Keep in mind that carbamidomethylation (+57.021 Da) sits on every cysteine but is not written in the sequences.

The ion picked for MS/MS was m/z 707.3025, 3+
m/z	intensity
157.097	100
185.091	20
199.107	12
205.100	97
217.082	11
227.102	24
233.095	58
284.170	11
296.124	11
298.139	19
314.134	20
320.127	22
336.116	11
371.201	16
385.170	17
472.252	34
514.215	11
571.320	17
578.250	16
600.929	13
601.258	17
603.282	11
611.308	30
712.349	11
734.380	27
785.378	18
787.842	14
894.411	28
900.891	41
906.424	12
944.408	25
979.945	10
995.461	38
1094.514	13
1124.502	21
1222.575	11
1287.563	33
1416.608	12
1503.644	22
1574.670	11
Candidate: TMSPEASEYETCYVTSHK, secure
Mods: only the fixed ones | Formula: C89H134N22O34S2 | Theoretical neutral mass: 2118.8874 Da | Error: -0.8 ppm | Intensity explained: 83% | Bonds covered: 14 of 17 | Taxon: Homo sapiens | Neutral mass: 2118.886 Da | Order not fixed by the main ion series: T1-M2, P4-E5, H17-K18
Peak labels:
157.097	100	int. SP-CO
185.091	20	int. SP
199.107	12	int. PE-CO
205.100	97	a2
217.082	11	int. SE
227.102	24	int. PE
233.095	58	b2
284.170	11	y2
296.124	11	int. SPE-H2O
298.139	19	int. PEA
314.134	20	int. SPE
320.127	22	b3
336.116	11	unassigned
371.201	16	y3
385.170	17	int. SPEA
472.252	34	y4
514.215	11	int. PEASE
571.320	17	y5
578.250	16	unassigned
600.929	13	y15+++
601.258	17	unassigned
603.282	11	unassigned
611.308	30	unassigned
712.349	11	unassigned
734.380	27	y6
785.378	18	unassigned
787.842	14	y13++
894.411	28	y7
900.891	41	y15++
906.424	12	unassigned
944.408	25	y16++
979.945	10	unassigned
995.461	38	y8
1094.514	13	unassigned
1124.502	21	y9
1222.575	11	unassigned
1287.563	33	y10
1416.608	12	y11
1503.644	22	y12
1574.670	11	y13

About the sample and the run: The sample material stems from Homo sapiens. Frag. method: HCD.